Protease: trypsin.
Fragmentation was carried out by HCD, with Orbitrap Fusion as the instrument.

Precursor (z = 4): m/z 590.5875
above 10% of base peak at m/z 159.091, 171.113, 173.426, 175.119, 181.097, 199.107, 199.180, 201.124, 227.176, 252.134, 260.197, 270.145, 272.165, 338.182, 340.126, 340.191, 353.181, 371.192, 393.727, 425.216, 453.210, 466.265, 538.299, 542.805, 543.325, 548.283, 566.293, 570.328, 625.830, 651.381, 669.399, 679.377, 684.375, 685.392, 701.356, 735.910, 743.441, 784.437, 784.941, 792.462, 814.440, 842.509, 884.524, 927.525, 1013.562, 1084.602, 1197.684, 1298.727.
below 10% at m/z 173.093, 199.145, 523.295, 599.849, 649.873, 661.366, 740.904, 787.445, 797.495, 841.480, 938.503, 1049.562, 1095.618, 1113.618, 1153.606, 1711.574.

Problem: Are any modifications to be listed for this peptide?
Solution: No, there is none to report.

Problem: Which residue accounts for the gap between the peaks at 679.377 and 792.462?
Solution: Measured gap 113.085 versus residue mass 113.084: a match to leucine or isoleucine (L/I).

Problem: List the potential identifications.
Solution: LLDSHLIPTATIAESKVFYLK - near certain, 99%

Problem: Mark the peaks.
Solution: 171.113 int PT-28, 173.093 int TA, 181.097 int PT-18, 199.107 int PT, 199.180 a2, 227.176 b2, 252.134 int PTA-18, 260.197 y2, 270.145 int PTA, 338.182 int SHL, 340.126 int DSH, 340.191 b6^2, 371.192 int PTAT, 453.210 int LDSH, 523.295 y14^3, 538.299 a5, 542.805 y9^2, 548.283 b5-18, 566.293 b5, 570.328 y4, 649.873 y11^2, 651.381 a6, 661.366 b6-18, 669.399 y5, 679.377 b6, 685.392 y12^2, 735.910 y13^2, 784.437 y14^2, 784.941 y14^2+i, 792.462 b7, 797.495 y6, 884.524 y7, 1013.562 y8, 1084.602 y9, 1197.684 y10, 1298.727 y11